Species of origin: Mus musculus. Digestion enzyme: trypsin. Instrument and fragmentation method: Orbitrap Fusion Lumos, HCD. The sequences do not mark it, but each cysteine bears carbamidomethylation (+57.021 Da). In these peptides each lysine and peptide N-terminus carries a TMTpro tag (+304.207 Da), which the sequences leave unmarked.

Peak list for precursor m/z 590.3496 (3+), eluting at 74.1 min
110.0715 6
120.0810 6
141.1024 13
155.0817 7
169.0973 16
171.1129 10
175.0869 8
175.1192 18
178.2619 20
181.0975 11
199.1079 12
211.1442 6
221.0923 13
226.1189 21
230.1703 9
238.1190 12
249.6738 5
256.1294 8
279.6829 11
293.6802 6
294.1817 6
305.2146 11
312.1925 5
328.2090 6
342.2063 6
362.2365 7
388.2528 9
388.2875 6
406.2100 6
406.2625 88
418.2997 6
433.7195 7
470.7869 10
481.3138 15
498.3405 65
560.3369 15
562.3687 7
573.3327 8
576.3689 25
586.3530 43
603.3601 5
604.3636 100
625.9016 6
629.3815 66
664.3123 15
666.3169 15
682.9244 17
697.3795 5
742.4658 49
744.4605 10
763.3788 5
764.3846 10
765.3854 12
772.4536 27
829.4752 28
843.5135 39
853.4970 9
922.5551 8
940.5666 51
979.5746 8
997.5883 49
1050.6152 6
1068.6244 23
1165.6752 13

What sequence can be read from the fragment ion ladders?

The precursor has m/z 590.3496 and charge 3+, which gives a neutral mass of 1768.027 Da.

With water plus a proton (19.018) as the starting point, the y ladder from the C-terminus reads:
y1 175.1192: +156.1014 = R
y(n) 498.3405: +323.2213 = a gap, left open
y(n) 629.3815: +131.0410 = M
y(n) 742.4658: +113.0843 = L/I
y(n) 843.5135: +101.0477 = T
y(n) 940.5666: +97.0531 = P
y(n) 997.5883: +57.0217 = G
y(n) 1068.6244: +71.0361 = A
y(n) 1165.6752: +97.0508 = P
Subtracting the last y ion from MH+: 603.36 = a gap that fits L/I + W, after taking off the terminal +304.21 (order open)

b ladder from the N-terminus, baseline proton = 1.007:
b1 406.2625: +405.2552 = T with the terminal +304.21
b3 604.3636: +198.1011 = a gap that fits P + T (order open)
b5 772.4536: +168.0900 = a gap that fits A + P (order open)
b6 829.4752: +57.0216 = G

Together the steps give T[198.1011]PAGPTLM[323.2213]R, with each open stretch written as its mass. L stands for leucine or isoleucine, which have the same mass.

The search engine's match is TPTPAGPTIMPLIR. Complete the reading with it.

The gap of 198.1011 is PT, calculated 198.100.
The gap of 323.2213 is PLI, calculated 323.221.
The whole peptide comes to 1768.024 Da, against 1768.027 measured.

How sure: confident
Peak identities: {"int PA-CO": 141.1024, "int GP": 155.0817, "int PA": 169.0973, "int PT-CO": 171.1129, "y1": 175.1192, "int PT-H2O": 181.0975, "int PT": 199.1079, "int PL": 211.1442, "int PAG": 226.1189, "int GPT-H2O": 238.1190, "y4 2+": 249.6738, "int GPT": 256.1294, "int PTI-H2O": 294.1817, "intact tag": 305.2146, "int PTI": 312.1925, "b1": 406.2625, "y8 2+": 470.7869, "y4-NH3": 481.3138, "y4": 498.3405, "a3": 576.3689, "b3-H2O": 586.3530, "b3": 604.3636, "y5": 629.3815, "y6": 742.4658, "a5": 744.4605, "b5": 772.4536, "b6": 829.4752, "y7": 843.5135, "y8-H2O": 922.5551, "y8": 940.5666, "y9-H2O": 979.5746, "y9": 997.5883, "y10-H2O": 1050.6152, "y10": 1068.6244, "y11": 1165.6752}